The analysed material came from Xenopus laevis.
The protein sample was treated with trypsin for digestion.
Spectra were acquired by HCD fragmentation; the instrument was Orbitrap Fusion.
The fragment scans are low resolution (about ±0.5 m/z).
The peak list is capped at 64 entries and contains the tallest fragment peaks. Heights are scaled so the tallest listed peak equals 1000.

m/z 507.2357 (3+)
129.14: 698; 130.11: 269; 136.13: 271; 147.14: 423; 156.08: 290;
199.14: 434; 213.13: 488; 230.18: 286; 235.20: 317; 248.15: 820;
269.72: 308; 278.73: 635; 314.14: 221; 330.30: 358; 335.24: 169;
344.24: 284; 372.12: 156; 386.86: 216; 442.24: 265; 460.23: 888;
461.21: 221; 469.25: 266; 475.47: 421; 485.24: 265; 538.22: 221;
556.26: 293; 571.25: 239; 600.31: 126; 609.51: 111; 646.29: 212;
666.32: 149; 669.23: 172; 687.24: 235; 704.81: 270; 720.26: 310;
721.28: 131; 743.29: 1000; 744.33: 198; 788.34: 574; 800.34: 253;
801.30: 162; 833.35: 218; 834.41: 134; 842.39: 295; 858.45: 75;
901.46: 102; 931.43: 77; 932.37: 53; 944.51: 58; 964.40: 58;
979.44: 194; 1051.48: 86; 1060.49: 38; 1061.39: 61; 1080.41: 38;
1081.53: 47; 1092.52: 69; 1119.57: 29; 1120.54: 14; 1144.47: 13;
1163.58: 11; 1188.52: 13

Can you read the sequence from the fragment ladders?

The precursor at m/z 507.2357 with charge 3+ has a neutral mass of 1518.685 Da.

For the y series, read from the C-terminus and start from water plus a proton (19.018):
y1 147.14: +128.12 = K/Q
y2 248.15: +101.01 = T
y4 460.23: +212.08 = perhaps D + P, or L/I + V (order unknown)
y6 720.26: +260.03 = perhaps E + M, or F + L/I, or L/I + M(+15.99), or P + Y (order unknown)
y7 833.35: +113.09 = L/I
y8 964.40: +131.05 = M
y9 1051.48: +87.08 = S
y10 1188.52: +137.04 = H
Gap between the last y ion and the whole peptide (MH+): 331.17 = an unassigned stretch

b series read N-terminus first; origin at a proton (1.007):
b(n) 469.25: +468.24 = an unassigned stretch
b(n) 556.26: +87.01 = S
b(n) 800.34: +244.08 = perhaps D + E, or F + P, or L/I + M, or M(+15.99) + P (order unknown)
b(n) 931.43: +131.09 = M
b(n) 1060.49: +129.06 = E

From these steps alone: <gap 331.17>HSMLME<gap 212.08>T(K/Q). Read L as L or I.

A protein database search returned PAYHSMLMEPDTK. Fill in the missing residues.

PAY accounts for the 331.17 gap (calc. 331.153).
PD accounts for the 212.08 gap (calc. 212.080).
Whole peptide: calculated 1518.685 Da, measured 1518.685.

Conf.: secure
Fragment annotation: 147.14 y1, 248.15 y2, 460.23 y4, 720.26 y6, 833.35 y7, 964.40 y8, 1051.48 y9, 1188.52 y10, 469.25 b4, 235.20 b4 2+, 556.26 b5, 278.73 b5 2+, 344.24 b6 2+, 800.34 b7, 931.43 b8, 1060.49 b9, 129.14 y1-H2O, 230.18 y2-H2O, 442.24 y4-H2O, 571.25 y5-H2O, 314.14 b3-H2O, 538.22 b5-H2O, 335.24 b6-H2O 2+, 687.24 b6 or b12 2+, 136.13 imm. Y, 461.21 y4 13C, 721.28 y6 13C, 801.30 b7 13C, 834.41 y7 13C, 932.37 b8 13C